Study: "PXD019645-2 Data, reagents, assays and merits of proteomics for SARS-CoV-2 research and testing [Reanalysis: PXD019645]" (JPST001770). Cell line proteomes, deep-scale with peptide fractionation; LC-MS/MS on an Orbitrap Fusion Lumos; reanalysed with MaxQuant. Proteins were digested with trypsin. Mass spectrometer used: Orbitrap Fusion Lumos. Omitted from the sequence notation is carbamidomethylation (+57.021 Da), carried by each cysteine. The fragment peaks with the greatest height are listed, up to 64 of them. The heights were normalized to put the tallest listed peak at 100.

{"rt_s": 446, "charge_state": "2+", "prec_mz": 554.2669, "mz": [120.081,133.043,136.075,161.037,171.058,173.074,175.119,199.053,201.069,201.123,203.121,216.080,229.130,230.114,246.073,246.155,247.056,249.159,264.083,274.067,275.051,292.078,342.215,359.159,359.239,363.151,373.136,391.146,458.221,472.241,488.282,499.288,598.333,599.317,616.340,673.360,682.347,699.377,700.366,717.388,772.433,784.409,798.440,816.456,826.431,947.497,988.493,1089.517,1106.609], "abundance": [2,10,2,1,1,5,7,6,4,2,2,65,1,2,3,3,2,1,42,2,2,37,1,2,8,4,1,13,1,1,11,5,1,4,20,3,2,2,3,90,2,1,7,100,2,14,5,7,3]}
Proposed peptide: CMVTQELAR (prob. 99%)
Modified residues: only the fixed ones | Matched intensity: 76% | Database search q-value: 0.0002 | Neutral mass: 1106.519 Da
Fragment ions:
| m/z | ion |
|---|---|
| 175.12 | y1 |
| 246.16 | y2 |
| 359.24 | y3 |
| 488.28 | y4 |
| 616.34 | y5 |
| 717.39 | y6 |
| 816.46 | y7 |
| 947.50 | y8 |
| 292.08 | b2 |
| 391.15 | b3 |
| 229.13 | y2-NH3 |
| 342.22 | y3-NH3 |
| 598.33 | y5-H2O |
| 599.32 | y5-NH3 |
| 699.38 | y6-H2O |
| 700.37 | y6-NH3 |
| 798.44 | y7-H2O |
| 274.07 | b2-H2O |
| 373.14 | b3-H2O |
| 133.04 | a1 |
| 264.08 | a2 |
| 363.15 | a3 |
| 201.12 | internal-VT |
| 230.11 | internal-TQ |
| 359.16 | internal-TQE |
| 458.22 | internal-VTQE |
| 472.24 | internal-TQEL |